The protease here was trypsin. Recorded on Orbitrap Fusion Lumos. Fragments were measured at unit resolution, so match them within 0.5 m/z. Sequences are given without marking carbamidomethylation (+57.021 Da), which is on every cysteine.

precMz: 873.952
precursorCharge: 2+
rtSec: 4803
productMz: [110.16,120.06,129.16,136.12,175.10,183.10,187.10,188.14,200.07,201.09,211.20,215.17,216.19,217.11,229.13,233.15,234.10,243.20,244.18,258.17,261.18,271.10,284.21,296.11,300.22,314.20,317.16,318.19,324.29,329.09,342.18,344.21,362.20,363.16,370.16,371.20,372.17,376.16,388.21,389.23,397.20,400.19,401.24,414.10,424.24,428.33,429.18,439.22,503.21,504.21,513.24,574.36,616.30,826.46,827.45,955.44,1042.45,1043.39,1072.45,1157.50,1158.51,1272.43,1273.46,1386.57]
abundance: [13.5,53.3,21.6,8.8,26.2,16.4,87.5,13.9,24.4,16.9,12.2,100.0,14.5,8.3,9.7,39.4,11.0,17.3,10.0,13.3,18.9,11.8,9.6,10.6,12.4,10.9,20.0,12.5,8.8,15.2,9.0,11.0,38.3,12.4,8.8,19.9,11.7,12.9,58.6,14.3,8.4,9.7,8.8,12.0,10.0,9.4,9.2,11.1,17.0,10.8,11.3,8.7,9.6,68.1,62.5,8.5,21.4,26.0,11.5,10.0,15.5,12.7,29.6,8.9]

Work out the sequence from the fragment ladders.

Precursor m/z 873.952, charge 2+, neutral mass 1745.889 Da.

y ions: C-terminus first, starting mass water plus a proton (19.018):
y1 175.10: +156.08 = R
y3 317.16: +142.06 = possibly A + A
y4 388.21: +71.05 = A
y5 503.21: +115.00 = D
y6 616.30: +113.09 = L/I
y8 826.46: +210.16 = a gap that could be L/I + P
y9 955.44: +128.98 = E
y10 1042.45: +87.01 = S
y11 1157.50: +115.05 = D
Delta mass, final y ion to intact peptide (MH+): 589.40 = a gap that this step does not resolve

Beginning at a proton (1.007), read the b ions from the N-terminus:
b2 215.17: +214.16 = a gap that could be D + V, or L/I + T
b3 362.20: +147.03 = F

Between the cleavages of b 362.20 and y 1157.50, by the precursor mass: 228.20 = a gap that could be D + L/I, or E + V, or M + P, or N + N

These singly charged ions give only part of the sequence: <214.16>F<228.20>DSE<210.16>LDA<142.06>R. L = Leu or Ile.

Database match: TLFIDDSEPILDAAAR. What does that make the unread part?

214.16 = TL (calculated 214.132)
228.20 = ID (calculated 228.111)
210.16 = PI (calculated 210.137)
142.06 = AA (calculated 142.074)
Whole peptide: calculated 1745.884 Da, measured 1745.889.

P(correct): 99%
Ions assigned: 120.06: Imm-F; 175.10: y1; 187.10: a2; 215.17: b2; 229.13: y2-NH3; 317.16: y3; 344.21: b3-H2O; 362.20: b3; 363.16: b3 isotope; 370.16: y4-H2O; 371.20: y4-NH3; 388.21: y4; 389.23: y4 isotope; 503.21: y5; 616.30: y6; 826.46: y8; 955.44: y9; 1042.45: y10; 1157.50: y11